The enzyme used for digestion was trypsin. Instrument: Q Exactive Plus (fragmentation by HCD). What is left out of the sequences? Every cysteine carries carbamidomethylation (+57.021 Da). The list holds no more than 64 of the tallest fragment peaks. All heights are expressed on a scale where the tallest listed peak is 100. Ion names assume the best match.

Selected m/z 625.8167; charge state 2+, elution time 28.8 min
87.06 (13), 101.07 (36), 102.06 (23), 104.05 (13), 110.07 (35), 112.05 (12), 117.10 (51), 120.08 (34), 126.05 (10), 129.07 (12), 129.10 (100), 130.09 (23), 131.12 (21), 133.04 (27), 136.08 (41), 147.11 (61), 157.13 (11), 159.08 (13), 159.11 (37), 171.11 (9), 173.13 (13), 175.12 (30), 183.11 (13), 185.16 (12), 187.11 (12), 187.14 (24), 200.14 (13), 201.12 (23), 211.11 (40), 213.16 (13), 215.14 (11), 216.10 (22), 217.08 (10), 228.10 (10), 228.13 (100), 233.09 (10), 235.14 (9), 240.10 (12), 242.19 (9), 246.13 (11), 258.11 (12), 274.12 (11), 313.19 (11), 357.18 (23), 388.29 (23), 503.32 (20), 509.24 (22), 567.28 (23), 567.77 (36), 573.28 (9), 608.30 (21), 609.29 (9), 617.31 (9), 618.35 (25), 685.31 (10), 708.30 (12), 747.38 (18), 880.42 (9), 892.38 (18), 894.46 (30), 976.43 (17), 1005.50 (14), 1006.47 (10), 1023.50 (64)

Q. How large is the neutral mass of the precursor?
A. 1249.619 Da, the result of (m/z minus 1.00728) times 2.

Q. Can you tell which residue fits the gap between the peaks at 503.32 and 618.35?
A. Here the gap is 115.03, a match for asparagine (N) with deamidation with its residue mass of 115.03.

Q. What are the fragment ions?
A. 101.07 (immonium Q) | 102.06 (immonium E) | 120.08 (immonium F) | 129.10 (y1-18) | 130.09 (y1-17) | 147.11 (y1) | 200.14 (a2) | 211.11 (b2-17) | 228.13 (b2) | 240.10 (internal QE-18) | 242.19 (internal LK) | 258.11 (internal QE) | 357.18 (b3) | 388.29 (y3) | 503.32 (y4) | 567.28 (y9-18(2+)) | 567.77 (y9-17(2+)) | 617.31 (precursor-17(2+)) | 618.35 (y5) | 747.38 (y6) | 894.46 (y7) | 976.43 (b8) | 1005.50 (y8-18) | 1006.47 (y8-17) | 1023.50 (y8)

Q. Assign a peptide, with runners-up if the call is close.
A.
- VQEFEN[Deamidated]DLKK (99%)

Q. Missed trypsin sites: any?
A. 1; cleavage was missed after K9.

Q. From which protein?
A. peptidylprolyl isomerase (GL50803_003643, A8BAF3, Giardia intestinalis), residues 304 to 313.

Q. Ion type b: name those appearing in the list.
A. b2, b3 and b8.

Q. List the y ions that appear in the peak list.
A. y1, y3, y4, y5, y6, y7 and y8.